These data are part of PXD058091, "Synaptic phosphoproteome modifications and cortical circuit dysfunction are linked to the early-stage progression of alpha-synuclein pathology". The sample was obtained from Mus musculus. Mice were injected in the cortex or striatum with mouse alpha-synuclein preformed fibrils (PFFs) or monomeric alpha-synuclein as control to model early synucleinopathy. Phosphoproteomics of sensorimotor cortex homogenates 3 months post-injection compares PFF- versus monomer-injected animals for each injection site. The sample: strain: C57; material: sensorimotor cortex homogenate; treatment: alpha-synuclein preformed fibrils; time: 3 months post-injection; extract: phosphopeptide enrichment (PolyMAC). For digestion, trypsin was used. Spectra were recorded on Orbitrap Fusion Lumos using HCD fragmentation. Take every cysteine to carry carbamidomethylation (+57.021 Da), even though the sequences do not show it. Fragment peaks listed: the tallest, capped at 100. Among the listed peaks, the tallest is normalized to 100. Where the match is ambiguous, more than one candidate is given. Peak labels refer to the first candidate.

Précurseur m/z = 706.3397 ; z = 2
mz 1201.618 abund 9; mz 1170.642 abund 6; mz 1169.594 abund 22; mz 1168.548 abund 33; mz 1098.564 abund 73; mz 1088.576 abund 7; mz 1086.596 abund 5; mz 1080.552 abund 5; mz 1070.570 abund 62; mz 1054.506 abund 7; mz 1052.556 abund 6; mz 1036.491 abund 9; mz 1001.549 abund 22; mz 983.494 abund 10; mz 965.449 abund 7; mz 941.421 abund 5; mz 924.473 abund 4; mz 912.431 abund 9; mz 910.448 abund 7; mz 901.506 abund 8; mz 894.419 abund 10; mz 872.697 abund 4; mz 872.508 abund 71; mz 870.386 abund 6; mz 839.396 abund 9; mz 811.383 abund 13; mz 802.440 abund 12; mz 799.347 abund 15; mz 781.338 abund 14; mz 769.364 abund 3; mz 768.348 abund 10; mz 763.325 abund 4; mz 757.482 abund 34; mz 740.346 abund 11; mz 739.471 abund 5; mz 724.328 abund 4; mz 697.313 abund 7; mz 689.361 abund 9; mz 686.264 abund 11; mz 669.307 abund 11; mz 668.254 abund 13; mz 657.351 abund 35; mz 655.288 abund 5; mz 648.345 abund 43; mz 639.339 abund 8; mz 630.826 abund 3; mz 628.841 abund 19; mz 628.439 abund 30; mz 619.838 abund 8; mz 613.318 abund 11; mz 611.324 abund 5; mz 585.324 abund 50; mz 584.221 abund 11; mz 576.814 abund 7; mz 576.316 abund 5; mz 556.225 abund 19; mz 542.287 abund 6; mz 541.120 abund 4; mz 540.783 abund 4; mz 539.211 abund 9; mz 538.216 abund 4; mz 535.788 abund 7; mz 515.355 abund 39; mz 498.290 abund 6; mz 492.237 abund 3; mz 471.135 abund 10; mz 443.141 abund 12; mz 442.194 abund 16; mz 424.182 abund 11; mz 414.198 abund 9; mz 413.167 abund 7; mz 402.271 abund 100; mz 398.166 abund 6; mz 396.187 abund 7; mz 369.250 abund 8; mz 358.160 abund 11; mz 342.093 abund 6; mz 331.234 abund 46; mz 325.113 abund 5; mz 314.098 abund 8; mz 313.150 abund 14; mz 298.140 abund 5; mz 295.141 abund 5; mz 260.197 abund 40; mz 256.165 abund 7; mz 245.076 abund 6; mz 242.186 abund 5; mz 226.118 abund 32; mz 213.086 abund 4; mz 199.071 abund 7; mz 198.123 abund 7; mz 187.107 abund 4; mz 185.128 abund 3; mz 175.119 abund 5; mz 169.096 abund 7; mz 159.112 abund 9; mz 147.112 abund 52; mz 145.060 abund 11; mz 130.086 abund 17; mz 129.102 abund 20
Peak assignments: 147.112 y1, 260.197 y2, 331.234 y3, 402.271 y4, 515.355 y5, 628.439 y6, 757.482 y7, 872.508 y8, 1001.549 y9, 1168.548 y10, 145.060 b2, 129.102 y1-H2O, 130.086 y1-NH3, 242.186 y2-H2O, 739.471 y7-H2O, 1070.570 y10-H3PO4, 535.788 y10-H3PO4++, 585.324 y11-H3PO4++, 628.841 y12-H3PO4++, 226.118 b3-H2O, 313.150 b4-H3PO4, 442.194 b5-H3PO4, 686.264 b7-H3PO4, 799.347 b8-H3PO4, 912.431 b9-H3PO4, 1054.506 b11-H3PO4, 657.351 prec-H3PO4++, 159.112 SV-CO internal, 169.096 SV-H2O internal, 185.128 IA internal, 187.107 SV internal, 245.076 ED internal, 256.165 IAA internal, 358.160 DEL internal, 369.250 LIAA internal, 541.120 S(+79.97)EDE internal
Assignment: GSVS(+79.97)EDELIAAIK
Probability: 99%
PTMs: phosphorylation on S4; Backbone bonds with an ion: 11 of 12; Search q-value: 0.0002; Taxon: Mus musculus